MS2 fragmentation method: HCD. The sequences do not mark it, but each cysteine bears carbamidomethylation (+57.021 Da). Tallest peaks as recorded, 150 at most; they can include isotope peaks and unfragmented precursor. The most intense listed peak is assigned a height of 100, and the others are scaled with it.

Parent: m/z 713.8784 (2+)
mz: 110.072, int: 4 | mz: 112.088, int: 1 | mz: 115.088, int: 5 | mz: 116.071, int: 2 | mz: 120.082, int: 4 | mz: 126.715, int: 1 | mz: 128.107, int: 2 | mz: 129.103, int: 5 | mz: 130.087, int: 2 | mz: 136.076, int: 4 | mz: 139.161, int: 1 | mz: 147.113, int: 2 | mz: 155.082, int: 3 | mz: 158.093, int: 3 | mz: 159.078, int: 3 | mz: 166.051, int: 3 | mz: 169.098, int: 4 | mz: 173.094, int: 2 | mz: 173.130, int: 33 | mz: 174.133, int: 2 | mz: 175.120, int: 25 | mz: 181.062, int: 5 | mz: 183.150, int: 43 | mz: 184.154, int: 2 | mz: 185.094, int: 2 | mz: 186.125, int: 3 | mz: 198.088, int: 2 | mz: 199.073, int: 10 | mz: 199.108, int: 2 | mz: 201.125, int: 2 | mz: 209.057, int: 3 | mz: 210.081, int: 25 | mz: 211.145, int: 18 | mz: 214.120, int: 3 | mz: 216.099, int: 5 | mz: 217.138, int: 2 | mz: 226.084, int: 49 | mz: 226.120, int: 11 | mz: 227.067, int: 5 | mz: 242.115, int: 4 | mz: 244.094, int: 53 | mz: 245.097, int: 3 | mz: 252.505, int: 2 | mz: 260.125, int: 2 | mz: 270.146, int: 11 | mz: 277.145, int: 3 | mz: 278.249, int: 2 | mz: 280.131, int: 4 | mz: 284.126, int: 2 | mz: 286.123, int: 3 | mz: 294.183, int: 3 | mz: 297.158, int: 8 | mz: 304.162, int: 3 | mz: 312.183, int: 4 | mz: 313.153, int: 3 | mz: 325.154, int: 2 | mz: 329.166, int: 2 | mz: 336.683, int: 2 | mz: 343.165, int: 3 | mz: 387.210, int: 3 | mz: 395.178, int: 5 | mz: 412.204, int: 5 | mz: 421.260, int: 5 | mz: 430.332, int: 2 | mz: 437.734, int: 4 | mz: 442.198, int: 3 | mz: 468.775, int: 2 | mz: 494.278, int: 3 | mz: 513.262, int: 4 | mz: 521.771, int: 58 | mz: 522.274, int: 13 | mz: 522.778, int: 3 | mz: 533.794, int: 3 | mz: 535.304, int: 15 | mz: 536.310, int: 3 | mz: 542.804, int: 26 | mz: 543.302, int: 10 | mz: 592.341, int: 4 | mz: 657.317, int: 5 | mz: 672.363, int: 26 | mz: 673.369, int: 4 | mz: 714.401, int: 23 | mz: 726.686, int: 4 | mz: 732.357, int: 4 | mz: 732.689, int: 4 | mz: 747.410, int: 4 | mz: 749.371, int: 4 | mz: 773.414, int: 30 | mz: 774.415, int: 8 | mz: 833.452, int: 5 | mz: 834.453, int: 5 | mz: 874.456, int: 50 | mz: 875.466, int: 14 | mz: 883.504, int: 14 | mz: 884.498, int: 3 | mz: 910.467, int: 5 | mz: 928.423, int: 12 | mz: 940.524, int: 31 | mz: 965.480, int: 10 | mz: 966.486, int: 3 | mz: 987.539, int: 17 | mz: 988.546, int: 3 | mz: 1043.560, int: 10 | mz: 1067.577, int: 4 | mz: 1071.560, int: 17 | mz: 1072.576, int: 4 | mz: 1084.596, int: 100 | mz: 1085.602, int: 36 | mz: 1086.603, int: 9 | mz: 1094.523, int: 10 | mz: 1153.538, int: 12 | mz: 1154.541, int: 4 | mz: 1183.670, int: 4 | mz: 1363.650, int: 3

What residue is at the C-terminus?
Arginine (R).

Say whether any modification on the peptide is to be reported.
None to report.

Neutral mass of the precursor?
It is 1425.742 Da, since (m/z − 1.00728) × 2 gives that value.

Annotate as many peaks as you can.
{"175.12": "y1 +R", "421.26": "y3 +FV", "535.30": "y4 +N", "672.36": "y5 +H", "773.41": "y6 +T", "387.21": "y6^2", "874.46": "y7 +T", "437.73": "y7^2", "987.54": "y8 +L", "494.28": "y8^2", "1084.60": "y9 +P", "542.80": "y9^2", "1183.67": "y10 +V", "592.34": "y10^2", "244.09": "b2 +EN", "343.17": "b3 +V", "158.09": "y1-NH3", "1067.58": "y9-NH3", "533.79": "y9-H2O^2", "226.08": "b2-H2O", "227.07": "b2-NH3", "325.15": "b3-H2O", "216.10": "a2", "183.15": "internal-PL-CO", "186.13": "internal-NV-CO", "211.15": "internal-PL", "214.12": "internal-NV", "110.07": "Imm-H", "112.09": "Imm-R-NH3", "120.08": "Imm-F", "184.15": "internal-PL-CO+i", "245.10": "b2+i", "536.31": "y4+i", "543.30": "y9^2+i", "673.37": "y5+i", "774.42": "y6+i", "875.47": "y7+i", "988.55": "y8+i", "1085.60": "y9+i", "1086.60": "y9+2i"}

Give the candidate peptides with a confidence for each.
ENVPLTTHNFVR
Probability correct: 99%
Alternative assignments: nothing close